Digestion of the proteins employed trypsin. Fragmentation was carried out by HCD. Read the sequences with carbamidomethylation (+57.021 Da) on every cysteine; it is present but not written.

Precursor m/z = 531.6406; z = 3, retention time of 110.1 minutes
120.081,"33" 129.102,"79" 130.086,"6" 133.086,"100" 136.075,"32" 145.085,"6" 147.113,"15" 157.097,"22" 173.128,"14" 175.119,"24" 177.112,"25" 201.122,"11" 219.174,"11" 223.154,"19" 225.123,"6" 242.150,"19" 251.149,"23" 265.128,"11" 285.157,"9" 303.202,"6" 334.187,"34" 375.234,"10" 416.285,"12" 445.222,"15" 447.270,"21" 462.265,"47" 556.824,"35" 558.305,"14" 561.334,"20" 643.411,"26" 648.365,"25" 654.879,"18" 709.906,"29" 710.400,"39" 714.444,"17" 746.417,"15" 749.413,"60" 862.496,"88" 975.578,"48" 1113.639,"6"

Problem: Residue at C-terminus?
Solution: Arginine, i.e. R.

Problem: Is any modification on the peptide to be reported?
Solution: Affirmative: carbamylation on the N-terminus.

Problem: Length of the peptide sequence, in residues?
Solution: 14 residues.

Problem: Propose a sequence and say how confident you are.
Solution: [+43.0058]-IQPVHILTSVSSLR (99%)

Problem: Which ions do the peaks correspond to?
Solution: a1 = 129.102, b1 = 157.097, internal-SL-CO = 173.128, y1 = 175.119, internal-SL = 201.122, internal-HI-CO = 223.154, internal-HI = 251.149, b2 = 285.157, internal-PVH = 334.187, y3 = 375.234, internal-PVHI = 447.270, y4 = 462.265, y10(2+) = 556.824, y5 = 561.334, y6 = 648.365, y12(2+) = 654.879, b13(2+) = 709.906, y13-NH3(2+) = 710.400, y7 = 749.413, y8 = 862.496, y9 = 975.578, b10-H2O = 1113.639

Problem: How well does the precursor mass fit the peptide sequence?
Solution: Expected m/z 531.6421; deviation -2.9 ppm.

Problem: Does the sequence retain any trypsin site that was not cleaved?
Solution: None were missed.

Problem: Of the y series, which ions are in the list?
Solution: y1, y3, y4, y5, y6, y7, y8, y9, y10 and y12.

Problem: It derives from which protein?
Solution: Histone-lysine N-methyltransferase EZH2 (EZH2, Q15910), residues 65 to 78.